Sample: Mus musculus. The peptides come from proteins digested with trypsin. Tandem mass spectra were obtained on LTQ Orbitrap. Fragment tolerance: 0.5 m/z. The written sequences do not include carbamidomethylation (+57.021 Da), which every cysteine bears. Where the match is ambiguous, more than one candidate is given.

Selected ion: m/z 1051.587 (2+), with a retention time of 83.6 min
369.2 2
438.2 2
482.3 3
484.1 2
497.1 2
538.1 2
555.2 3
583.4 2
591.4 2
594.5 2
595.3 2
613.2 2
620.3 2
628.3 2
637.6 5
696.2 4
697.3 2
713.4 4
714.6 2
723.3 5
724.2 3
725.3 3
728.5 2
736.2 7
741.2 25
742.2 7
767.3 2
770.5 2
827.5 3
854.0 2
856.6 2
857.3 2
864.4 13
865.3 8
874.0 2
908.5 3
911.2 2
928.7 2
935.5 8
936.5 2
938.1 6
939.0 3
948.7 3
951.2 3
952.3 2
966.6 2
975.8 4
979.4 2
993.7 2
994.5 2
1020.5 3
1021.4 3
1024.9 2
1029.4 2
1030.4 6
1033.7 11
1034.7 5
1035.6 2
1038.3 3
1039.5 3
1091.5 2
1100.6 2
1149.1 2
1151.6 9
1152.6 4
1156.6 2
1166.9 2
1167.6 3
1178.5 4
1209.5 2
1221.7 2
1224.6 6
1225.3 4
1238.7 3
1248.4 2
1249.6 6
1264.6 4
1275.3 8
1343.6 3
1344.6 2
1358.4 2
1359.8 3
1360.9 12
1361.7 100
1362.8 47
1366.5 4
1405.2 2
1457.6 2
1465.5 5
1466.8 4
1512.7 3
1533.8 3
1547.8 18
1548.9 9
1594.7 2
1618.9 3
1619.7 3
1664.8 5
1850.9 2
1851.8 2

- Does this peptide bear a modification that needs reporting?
  Yes (a heavy SILAC label on K19).

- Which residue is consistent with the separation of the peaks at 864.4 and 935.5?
  For a gap of 71.1, the match is alanine (A), with residue mass 71.0.

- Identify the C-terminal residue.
  Lysine, K.

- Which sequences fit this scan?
  LLEQAWPLSEAQVQASVVK(+6.02) (secure)

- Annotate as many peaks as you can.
  y4+ = 438.2, y7+ = 736.2, y8+ = 864.4, y9+ = 935.5, y11+ = 1151.6, y12+ = 1264.6, y13+ = 1361.7, y14+ = 1547.8, y15+ = 1618.9, y16++ = 874.0, b5+ = 555.2, b6+ = 741.2, b10+ = 1167.6, b11+ = 1238.7, b15+ = 1664.8, b17+ = 1850.9, b6-H2O+ = 723.3, b9-H2O+ = 1020.5, b9-NH3+ = 1021.4, a6+ = 713.4, b6+ iso1 = 742.2, y8+ iso1 = 865.3, y9+ iso1 = 936.5, y11+ iso1 = 1152.6, y13+ iso1 = 1362.8, y14+ iso1 = 1548.9, y15+ iso1 = 1619.7, b17+ iso1 = 1851.8

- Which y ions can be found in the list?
  y4, y7, y8, y9, y11, y12, y13, y14, y15 and y16.

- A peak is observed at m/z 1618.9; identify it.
  mz=1618.9; ion=y15+; description=the last 15 residues (AWPLSEAQVQASVVK), charge 1+